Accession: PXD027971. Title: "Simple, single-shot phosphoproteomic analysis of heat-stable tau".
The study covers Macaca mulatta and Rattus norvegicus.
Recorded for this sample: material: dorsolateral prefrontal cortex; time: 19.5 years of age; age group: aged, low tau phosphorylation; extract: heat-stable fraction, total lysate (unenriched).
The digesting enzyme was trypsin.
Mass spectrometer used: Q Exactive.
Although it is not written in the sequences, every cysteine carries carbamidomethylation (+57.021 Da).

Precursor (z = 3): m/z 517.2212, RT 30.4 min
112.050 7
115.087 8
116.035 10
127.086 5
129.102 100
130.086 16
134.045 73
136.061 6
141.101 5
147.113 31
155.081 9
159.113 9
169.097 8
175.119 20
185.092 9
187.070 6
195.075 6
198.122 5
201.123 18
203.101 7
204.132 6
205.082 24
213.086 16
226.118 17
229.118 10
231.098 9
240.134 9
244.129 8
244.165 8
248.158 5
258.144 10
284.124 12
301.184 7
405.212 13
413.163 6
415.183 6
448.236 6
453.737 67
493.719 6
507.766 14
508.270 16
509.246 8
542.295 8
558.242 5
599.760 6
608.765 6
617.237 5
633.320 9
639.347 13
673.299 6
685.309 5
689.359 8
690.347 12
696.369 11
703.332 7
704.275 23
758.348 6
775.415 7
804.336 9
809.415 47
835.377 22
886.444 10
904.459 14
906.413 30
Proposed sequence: N(+0.98)KESKDPADETEAD
Certainty: probable, 95%
Elemental formula: C61H96N16O31
Monoisotopic mass: 1548.6427 Da
Mass error: -0.6 ppm
Share of listed intensity explained: 20%
Backbone bonds with an ion: 7 of 13
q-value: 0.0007
Residues whose order the peaks leave open: N1-K2, E3-D6, P7-D9
What each peak is:
* 116.035 = y1-H2O
* 134.045 = y1
* 187.070 = y2-H2O
* 205.082 = y2
* 226.118 = b2-H2O
* 244.129 = b2
* 493.719 = b9(2+)
* 558.242 = b10(2+)
* 599.760 = b11-H2O(2+)
* 608.765 = b11(2+)
* 673.299 = b12(2+)
* 685.309 = b6-H2O
* 703.332 = b6